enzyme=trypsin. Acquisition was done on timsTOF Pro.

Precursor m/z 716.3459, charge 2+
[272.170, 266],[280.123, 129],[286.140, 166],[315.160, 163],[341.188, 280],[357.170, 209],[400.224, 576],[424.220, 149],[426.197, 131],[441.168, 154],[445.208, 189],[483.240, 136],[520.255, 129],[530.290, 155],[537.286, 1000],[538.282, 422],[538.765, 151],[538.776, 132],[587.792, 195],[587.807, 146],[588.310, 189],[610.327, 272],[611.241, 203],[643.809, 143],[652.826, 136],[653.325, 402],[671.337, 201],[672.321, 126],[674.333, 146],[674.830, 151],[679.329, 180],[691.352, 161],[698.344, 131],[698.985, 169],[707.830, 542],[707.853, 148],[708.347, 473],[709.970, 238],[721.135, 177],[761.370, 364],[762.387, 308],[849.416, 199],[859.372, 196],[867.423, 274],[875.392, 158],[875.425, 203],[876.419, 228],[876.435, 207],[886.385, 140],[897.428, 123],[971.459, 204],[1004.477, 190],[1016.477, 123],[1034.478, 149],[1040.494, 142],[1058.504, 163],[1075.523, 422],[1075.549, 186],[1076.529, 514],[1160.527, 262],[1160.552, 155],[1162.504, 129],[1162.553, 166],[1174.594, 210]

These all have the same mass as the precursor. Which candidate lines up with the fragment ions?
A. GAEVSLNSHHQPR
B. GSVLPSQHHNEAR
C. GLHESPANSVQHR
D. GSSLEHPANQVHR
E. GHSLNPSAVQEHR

Choice A, GAEVSLNSHHQPR. The b and y ions that match come to 12 for A, 1 for B, 0 for C, 0 for D and 0 for E.

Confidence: near certain
Fragment annotation:
y2 272.170
b4 357.170
y3 400.224
b5-H2O 426.197
y4-NH3 520.255
y4 537.286
y9^2+ 538.282
y10^2+ 587.807
y10^2+ M+1 588.310
y11-NH3^2+ 643.809
b7-H2O 653.325
b7 671.337
y12-NH3^2+ 679.329
precursor-NH3^2+ 707.853
y6 761.370
y7 875.425
y7 M+1 876.435
y9-NH3 1058.504
y9 1075.549
b11 1160.552
y10 1174.594